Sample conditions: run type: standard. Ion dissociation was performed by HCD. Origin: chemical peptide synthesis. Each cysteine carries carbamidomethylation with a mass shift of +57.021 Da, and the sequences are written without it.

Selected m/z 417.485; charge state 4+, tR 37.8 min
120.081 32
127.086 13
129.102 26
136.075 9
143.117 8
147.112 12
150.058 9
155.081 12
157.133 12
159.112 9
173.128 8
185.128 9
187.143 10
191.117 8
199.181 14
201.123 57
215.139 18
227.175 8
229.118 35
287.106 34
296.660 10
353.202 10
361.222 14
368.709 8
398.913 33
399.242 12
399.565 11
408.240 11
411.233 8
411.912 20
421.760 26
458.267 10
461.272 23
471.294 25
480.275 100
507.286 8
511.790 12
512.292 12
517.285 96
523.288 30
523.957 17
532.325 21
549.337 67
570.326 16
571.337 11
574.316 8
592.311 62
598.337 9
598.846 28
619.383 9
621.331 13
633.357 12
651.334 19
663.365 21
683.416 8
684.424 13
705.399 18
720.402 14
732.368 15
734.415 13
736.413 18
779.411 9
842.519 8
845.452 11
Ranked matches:
1. VEIEHLQLLMDKAK - 99%
Modifications: none | Theoretical neutral mass: 1665.9124 Da | Intensity explained: 35% | Bonds covered: 8 of 13 | Precursor neutral mass: 1665.911 Da
Assigned peaks: [(129.10, "y1-H2O"), (147.11, "y1"), (201.12, "a2"), (229.12, "b2"), (296.66, "y5++"), (353.20, "y6++"), (399.57, "y10+++"), (461.27, "y4"), (480.28, "y12+++"), (523.29, "y13+++"), (592.31, "y5"), (598.85, "y10++"), (663.37, "y11++"), (705.40, "y6")]